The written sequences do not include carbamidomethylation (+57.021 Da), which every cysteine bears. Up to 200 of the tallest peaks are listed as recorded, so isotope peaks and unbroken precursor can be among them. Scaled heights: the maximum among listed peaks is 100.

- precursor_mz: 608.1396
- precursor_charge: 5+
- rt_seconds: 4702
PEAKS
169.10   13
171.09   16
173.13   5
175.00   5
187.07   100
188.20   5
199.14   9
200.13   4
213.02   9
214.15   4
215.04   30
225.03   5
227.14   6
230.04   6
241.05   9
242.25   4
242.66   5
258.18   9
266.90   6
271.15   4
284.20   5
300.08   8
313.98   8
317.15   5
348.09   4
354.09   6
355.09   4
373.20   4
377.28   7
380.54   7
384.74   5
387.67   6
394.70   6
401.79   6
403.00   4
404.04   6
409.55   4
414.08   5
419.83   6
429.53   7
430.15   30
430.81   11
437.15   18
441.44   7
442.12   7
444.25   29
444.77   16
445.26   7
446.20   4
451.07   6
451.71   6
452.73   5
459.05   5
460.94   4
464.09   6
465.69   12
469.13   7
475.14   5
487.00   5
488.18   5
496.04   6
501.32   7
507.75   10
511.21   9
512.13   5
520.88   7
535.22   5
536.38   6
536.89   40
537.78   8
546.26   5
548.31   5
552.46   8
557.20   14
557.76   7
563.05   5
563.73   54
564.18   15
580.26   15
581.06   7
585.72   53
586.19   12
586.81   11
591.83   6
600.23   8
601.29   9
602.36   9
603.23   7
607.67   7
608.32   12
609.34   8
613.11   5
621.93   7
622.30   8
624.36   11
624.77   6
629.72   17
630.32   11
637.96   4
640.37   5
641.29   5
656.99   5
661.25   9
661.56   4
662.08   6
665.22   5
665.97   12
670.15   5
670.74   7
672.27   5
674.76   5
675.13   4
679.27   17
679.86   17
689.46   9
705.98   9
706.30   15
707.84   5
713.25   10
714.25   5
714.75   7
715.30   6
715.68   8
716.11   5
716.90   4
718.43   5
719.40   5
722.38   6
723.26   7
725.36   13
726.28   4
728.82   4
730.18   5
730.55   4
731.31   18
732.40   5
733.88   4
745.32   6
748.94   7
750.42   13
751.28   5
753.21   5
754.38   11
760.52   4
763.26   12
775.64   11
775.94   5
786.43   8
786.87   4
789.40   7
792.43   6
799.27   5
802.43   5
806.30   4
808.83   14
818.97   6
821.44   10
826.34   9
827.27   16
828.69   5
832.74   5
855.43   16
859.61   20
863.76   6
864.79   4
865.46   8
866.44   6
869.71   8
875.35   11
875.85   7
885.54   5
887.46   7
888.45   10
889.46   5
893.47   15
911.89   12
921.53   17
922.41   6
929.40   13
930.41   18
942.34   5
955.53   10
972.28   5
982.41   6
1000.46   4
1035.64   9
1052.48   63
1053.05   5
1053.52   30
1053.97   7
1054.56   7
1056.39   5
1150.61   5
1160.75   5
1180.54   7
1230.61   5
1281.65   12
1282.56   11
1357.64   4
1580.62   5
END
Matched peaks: {"557.20": "y(5)", "713.25": "y(6) +R", "826.34": "y(7) +L", "955.53": "y(8) +E", "1052.48": "y(9) +P", "1281.65": "y(11) +TK", "855.43": "y(15) 2+", "911.89": "y(16) 2+ +L", "215.04": "b(2) +DV", "754.38": "b(7)", "586.19": "b(16) 3+", "929.40": "b(17) 2+ +T", "775.64": "b(21) 3+", "187.07": "a(2)", "580.26": "b(6)-H2O or b(16)-H2O 3+", "869.71": "b(16)-H2O 2+ or y(23)-H2O 3+", "714.25": "y(6) 13C", "1282.56": "y(11) 13C"}
Putative IDs:
  DVVVGQRPLHLLEDAITKPELRPCPAL 0.99
Formula: C135H226N38O39S
Theoretical neutral mass: 3035.6590 Da
Precursor mass error: +0.9 ppm
Intensity explained: 19%
Bonds covered: 11 of 26
Order not shown by the fragments: D1-V2, V3-R7, P8-L11, E13-I16, P23-L27

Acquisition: For digestion, trypsin was used. The peptide ions were fragmented by HCD. Fragment masses are of low resolution, good to about 0.5 m/z.